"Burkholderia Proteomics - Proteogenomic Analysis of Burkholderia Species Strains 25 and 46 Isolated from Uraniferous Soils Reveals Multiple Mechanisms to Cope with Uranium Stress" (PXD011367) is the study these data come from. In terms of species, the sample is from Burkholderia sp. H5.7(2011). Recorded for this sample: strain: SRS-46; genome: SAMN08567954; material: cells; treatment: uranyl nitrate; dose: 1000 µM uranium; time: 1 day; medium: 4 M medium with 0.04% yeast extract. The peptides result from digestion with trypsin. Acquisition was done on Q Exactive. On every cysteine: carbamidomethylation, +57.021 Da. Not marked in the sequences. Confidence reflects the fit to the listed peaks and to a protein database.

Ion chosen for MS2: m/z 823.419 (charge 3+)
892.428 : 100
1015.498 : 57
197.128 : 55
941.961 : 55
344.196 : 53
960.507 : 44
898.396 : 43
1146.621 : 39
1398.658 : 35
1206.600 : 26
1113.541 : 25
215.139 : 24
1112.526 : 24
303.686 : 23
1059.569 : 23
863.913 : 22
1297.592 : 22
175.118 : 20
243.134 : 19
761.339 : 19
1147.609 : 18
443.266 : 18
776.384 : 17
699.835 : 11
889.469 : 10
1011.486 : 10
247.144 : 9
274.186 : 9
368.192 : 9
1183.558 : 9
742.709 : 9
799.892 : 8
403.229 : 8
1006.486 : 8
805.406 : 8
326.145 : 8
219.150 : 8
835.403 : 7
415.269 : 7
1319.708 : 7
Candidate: LEPVFVGGATVTNATLHNEDEVR - 0.99
PTMs: none; Chemical formula: C107H170N30O37; Calculated monoisotopic mass: 2467.2343 Da; Explained intensity: 74%; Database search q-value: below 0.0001; Precursor neutral mass: 2467.235 Da; Residues the ladder does not order: L1-E2, P3-V4, T10-V11, N18-D20
Annotation:
892.428 : 100 <y_17(2+)>
1015.498 : 57 <y_19(2+)>
197.128 : 55 <int PV>
941.961 : 55 <y_18(2+)>
344.196 : 53 <int PVF>
960.507 : 44 <?>
898.396 : 43 <y_7>
1146.621 : 39 <?>
1398.658 : 35 <y_12>
1206.600 : 26 <?>
1113.541 : 25 <y_21(2+)>
215.139 : 24 <a_2>
1112.526 : 24 <y_9>
303.686 : 23 <?>
1059.569 : 23 <?>
863.913 : 22 <y_16(2+)>
1297.592 : 22 <y_11>
175.118 : 20 <y_1>
243.134 : 19 <b_2>
761.339 : 19 <y_6>
1147.609 : 18 <?>
443.266 : 18 <int PVFV>
776.384 : 17 <?>
699.835 : 11 <y_12(2+)>
889.469 : 10 <?>
1011.486 : 10 <y_8>
247.144 : 9 <int VF>
274.186 : 9 <y_2>
368.192 : 9 <?>
1183.558 : 9 <y_10>
742.709 : 9 <y_21(3+)>
799.892 : 8 <y_14(2+)>
403.229 : 8 <y_3>
1006.486 : 8 <y_19-H2O(2+)>
805.406 : 8 <?>
326.145 : 8 <?>
219.150 : 8 <int VF-CO>
835.403 : 7 <y_15(2+)>
415.269 : 7 <?>
1319.708 : 7 <?>